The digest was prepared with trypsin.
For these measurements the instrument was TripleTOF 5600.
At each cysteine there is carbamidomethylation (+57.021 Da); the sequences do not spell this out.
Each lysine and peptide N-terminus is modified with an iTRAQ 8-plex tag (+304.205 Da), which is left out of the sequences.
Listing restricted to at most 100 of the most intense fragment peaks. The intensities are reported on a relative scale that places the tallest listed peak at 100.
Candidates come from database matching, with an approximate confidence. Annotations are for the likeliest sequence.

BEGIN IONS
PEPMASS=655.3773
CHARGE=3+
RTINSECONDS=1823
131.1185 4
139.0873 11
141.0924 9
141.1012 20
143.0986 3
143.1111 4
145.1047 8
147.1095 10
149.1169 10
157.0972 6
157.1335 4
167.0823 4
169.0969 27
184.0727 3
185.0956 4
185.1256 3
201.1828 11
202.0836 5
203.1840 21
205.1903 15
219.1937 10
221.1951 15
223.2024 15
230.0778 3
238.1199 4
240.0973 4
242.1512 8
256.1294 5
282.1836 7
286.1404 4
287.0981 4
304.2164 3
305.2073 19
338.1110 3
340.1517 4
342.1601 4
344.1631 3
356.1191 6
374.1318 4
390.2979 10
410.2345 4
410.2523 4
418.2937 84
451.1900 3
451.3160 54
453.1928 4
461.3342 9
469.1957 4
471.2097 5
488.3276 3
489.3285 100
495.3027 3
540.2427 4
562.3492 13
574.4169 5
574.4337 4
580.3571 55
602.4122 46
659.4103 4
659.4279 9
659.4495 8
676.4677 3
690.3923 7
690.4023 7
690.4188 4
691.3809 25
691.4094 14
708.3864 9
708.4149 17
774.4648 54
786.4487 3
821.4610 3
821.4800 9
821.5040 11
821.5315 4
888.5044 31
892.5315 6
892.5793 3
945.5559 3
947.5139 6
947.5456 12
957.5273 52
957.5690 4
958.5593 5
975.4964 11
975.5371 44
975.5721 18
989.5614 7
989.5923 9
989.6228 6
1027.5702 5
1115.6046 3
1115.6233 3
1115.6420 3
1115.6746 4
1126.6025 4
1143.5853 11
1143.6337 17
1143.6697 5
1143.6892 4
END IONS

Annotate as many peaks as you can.
y1 = 451.3160, y2 = 580.3571, y3 = 708.4149, y4 = 821.5040, y5 = 892.5315, y6 = 989.5923, y6^2 = 495.3027, b1 = 418.2937, b2 = 489.3285, b3 = 602.4122, b4 = 659.4495, b5 = 774.4648, b6 = 888.5044, b7 = 975.5371, b9 = 1143.6337, y2-18 = 562.3492, y3-18 = 690.4023, y3-17 = 691.3809, b7-18 = 957.5273, b9-17 = 1126.6025, a1 = 390.2979, a2 = 461.3342, a3 = 574.4169, a7 = 947.5456, a9 = 1115.6233, int. PA-28 = 141.1012, int. AL-28 = 157.1335, int. PA = 169.0969, int. AL = 185.1256, int. DN = 230.0778, int. SPA-18 = 238.1199, int. LQ = 242.1512, int. SPA = 256.1294, int. LGD = 286.1404, int. GDN = 287.0981, int. GDNS = 374.1318, int. PALQ = 410.2345

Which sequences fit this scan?
1) LALGDNSPALQEK (0.99)